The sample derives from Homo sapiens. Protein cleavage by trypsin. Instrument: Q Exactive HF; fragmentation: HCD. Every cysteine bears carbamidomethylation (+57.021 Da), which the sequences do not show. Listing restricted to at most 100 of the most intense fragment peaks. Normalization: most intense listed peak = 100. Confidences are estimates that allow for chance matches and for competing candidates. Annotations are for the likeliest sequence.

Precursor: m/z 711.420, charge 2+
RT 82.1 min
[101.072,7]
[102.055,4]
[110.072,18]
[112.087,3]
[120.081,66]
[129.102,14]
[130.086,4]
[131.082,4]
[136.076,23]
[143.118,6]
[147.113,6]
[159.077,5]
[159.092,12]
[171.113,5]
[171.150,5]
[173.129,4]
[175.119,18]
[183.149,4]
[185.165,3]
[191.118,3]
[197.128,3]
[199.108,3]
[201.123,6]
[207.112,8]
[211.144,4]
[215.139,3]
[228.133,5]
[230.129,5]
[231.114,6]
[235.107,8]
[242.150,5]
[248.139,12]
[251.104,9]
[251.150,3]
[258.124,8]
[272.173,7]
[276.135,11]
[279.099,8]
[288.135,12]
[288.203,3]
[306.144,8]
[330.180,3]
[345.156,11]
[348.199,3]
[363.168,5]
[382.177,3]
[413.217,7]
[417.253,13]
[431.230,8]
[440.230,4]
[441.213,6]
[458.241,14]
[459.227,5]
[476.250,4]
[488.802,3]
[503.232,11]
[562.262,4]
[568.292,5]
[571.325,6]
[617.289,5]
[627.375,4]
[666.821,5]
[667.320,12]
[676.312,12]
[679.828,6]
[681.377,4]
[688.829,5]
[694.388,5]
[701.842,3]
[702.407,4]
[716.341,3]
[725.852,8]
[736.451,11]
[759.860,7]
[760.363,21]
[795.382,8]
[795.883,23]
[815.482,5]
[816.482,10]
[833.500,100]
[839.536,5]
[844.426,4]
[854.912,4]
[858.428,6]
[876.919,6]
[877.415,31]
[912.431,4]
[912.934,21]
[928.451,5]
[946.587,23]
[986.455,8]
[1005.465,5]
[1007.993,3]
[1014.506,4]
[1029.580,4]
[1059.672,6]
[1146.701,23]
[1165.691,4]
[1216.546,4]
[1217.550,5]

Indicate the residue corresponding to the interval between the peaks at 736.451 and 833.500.
The interval measures 97.049 and matches proline (P), residue mass 97.053.

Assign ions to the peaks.
175.12 y1 +R
736.45 y6
833.50 y7 +P
417.25 y7^2
946.59 y8 +L
1059.67 y9 +I
1146.70 y10 +S
276.14 b2 +QF
363.17 b3 +S
476.25 b4 +I
815.48 y7-H2O
816.48 y7-NH3
258.12 b2-H2O
345.16 b3-H2O
458.24 b4-H2O
459.23 b4-NH3
571.33 b5-H2O
101.07 a1
248.14 a2
702.41 parent-H2O^2
173.13 internal SI-CO
183.15 internal LP-CO
197.13 internal LT-H2O
201.12 internal SI
207.11 internal FS-CO
211.14 internal LP
215.14 internal LT
235.11 internal FS
251.15 internal HI
110.07 Imm-H
112.09 Imm-R-NH3
120.08 Imm-F

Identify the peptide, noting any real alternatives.
QFSILPPHILTR
Match confidence: confident, 99%

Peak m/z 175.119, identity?
Ion: y1. m/z: 175.119. Corresponds to the last residue (R), charge 1+.

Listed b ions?
b2, b3 and b4.

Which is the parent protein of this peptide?
Activating signal cointegrator 1 complex subunit 3 (ASCC3, Q8N3C0), residues 1129 to 1140.